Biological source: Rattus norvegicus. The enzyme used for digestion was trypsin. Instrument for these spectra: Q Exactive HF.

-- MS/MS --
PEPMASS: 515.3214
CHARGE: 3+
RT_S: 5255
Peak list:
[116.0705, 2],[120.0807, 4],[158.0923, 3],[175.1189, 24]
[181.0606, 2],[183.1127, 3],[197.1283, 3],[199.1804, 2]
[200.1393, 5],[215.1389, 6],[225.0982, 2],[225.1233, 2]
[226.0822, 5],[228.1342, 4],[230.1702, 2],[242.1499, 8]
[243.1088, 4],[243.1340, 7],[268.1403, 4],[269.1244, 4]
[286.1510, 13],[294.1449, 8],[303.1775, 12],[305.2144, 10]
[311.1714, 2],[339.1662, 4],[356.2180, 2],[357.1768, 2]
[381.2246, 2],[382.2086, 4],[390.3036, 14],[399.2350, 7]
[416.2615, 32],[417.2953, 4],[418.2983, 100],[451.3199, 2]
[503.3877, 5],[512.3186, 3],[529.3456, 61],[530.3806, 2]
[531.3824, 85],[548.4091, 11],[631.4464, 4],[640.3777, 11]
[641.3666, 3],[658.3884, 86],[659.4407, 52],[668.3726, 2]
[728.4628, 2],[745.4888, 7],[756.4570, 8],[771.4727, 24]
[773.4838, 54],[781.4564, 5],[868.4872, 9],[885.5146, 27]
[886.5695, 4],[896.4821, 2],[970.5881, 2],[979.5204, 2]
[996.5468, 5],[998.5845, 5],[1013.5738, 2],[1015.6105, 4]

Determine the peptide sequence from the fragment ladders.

A precursor at m/z 515.3214 with charge 3+ means a neutral mass of 1542.942 Da.

y series, C-terminal end first, starting from the mass of water plus a proton (19.018):
y1 175.1189: +156.1011 = R
y2 303.1775: +128.0586 = Q
y3 416.2615: +113.0840 = L/I
y4 529.3456: +113.0841 = L/I
y5 658.3884: +129.0428 = E
y6 771.4727: +113.0843 = L/I
y7 885.5146: +114.0419 = N
y8 1013.5738: +128.0592 = Q
From the final y ion to the whole peptide (MH+): 530.38 = possibly L/I + L/I, after taking off the terminal +304.21

b series, N-terminal end first, starting from the mass of a proton (1.007):
b1 418.2983: +417.2910 = L/I with the terminal +304.21
b2 531.3824: +113.0841 = L/I
b3 659.4407: +128.0583 = Q
b4 773.4838: +114.0431 = N
b5 886.5695: +113.0857 = L/I
b6 1015.6105: +129.0410 = E

Record: peptide [+304.2071]-LLQNLEILQR, matched; mass 1542.942 Da, calculated. The mass differences alone cannot distinguish L from I.

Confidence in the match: 99%
Interpreted peaks: y1 = 175.1189, y2 = 303.1775, y3 = 416.2615, y4 = 529.3456, y5 = 658.3884, y6 = 771.4727, y7 = 885.5146, y8 = 1013.5738, b1 = 418.2983, b2 = 531.3824, b3 = 659.4407, b4 = 773.4838, b5 = 886.5695, b6 = 1015.6105, y1-17 = 158.0923, y2-17 = 286.1510, y3-17 = 399.2350, y4-17 = 512.3186, y5-18 = 640.3777, y5-17 = 641.3666, y7-17 = 868.4872, y8-17 = 996.5468, b4-17 = 756.4570, b6-17 = 998.5845, a1 = 390.3036, a2 = 503.3877, a3 = 631.4464, a4 = 745.4888, internal-NL-28 = 200.1393, internal-LE-28 = 215.1389, internal-LE-18 = 225.1233, internal-NL = 228.1342, internal-LQ = 242.1499, internal-QN = 243.1088, internal-LE = 243.1340, internal-NLE-18 = 339.1662, internal-LEI = 356.2180, internal-NLE = 357.1768, whole tag = 305.2144